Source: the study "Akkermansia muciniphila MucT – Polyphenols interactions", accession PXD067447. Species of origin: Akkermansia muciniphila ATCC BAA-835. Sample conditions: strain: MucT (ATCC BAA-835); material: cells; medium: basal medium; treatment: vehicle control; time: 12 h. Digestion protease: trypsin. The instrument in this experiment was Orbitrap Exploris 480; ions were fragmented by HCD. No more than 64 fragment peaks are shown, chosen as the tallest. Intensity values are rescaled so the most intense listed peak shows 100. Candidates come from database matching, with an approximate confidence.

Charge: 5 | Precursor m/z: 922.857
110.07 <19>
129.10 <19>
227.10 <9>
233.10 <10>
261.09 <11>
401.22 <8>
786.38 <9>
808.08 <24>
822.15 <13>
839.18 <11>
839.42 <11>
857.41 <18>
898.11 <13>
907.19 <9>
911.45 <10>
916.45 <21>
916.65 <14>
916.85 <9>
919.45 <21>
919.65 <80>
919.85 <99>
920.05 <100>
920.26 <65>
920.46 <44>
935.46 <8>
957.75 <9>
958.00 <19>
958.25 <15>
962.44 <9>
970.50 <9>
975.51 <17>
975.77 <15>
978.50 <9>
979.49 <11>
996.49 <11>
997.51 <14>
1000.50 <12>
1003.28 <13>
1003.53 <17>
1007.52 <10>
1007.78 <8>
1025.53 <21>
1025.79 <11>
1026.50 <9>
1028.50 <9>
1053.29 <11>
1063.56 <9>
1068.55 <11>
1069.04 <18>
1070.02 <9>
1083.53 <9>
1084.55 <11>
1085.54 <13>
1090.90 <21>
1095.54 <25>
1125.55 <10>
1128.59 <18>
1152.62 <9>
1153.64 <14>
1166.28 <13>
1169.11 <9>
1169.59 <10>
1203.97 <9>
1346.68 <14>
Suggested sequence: QGDWKLIYWHPDQKFELFNLKEDISEEHNLAEQQPER
Conf.: 0.60
Labelled peaks: imm(H) at 110.07, y3 at 401.22, y6 at 786.38, y7-H2O at 839.42, y7 at 857.41, parent-NH3^5 at 919.45, parent-NH3^5 M+1 at 919.65, parent-NH3^5 M+2 at 919.85, parent-NH3^5 M+3 at 920.05, y16^2 at 962.44, y8 at 970.50, y17^2 at 1026.50, y9 at 1084.55